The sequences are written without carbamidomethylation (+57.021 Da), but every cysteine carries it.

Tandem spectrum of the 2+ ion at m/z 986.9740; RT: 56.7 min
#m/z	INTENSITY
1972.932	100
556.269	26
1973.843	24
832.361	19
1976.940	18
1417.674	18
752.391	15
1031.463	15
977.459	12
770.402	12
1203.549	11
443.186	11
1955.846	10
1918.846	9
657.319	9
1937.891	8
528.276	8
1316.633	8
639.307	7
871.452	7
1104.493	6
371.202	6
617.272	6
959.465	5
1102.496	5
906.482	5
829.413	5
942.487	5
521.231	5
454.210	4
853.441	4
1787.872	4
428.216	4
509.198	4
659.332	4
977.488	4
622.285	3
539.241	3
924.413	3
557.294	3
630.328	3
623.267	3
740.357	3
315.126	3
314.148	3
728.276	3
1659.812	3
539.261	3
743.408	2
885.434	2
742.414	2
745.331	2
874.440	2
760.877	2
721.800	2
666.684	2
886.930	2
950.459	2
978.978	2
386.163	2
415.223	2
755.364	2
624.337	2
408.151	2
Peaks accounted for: precursor = 1972.932 | b5 = 556.269 | y6 = 832.361 | y12 = 1417.674 | b7-18 = 752.391 | y8 = 1031.463 | b7 = 770.402 | y10 = 1203.549 | b4 = 443.186 | b6 = 657.319 | a5 = 528.276 | y11 = 1316.633 | b6-18 = 639.307 | b8 = 871.452 | y4 = 617.272 | y9 = 1102.496 | b9 = 942.487 | y3 = 454.210 | b8-18 = 853.441 | y15 = 1787.872 | b5-17 = 539.241 | b3 = 314.148 | y14 = 1659.812 | y15-18^2 = 885.434 | y5 = 745.331
Interpretation: GQQEITITAAQSQYCFK, firm
Modified residues: only the fixed ones
Chemical formula: C85H133N23O29S
Theoretical neutral mass: 1971.9360 Da
Error: -1.3 ppm
Backbone bonds with an ion: 12 of 16
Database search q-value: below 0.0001

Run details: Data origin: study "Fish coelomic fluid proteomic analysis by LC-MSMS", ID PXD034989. The study characterises the proteome of rainbow trout coelomic fluid and looks for proteins that explain why salmonid eggs stay viable after ovulation. Coelomic fluid from three salmonid species was compared with ovarian fluid from non-salmonid fishes. Rainbow trout coelomic fluid was also fractionated by gel filtration and anion exchange, and the fractions that preserved egg viability were analysed. The digestion used trypsin. For these measurements the instrument was timsTOF Pro.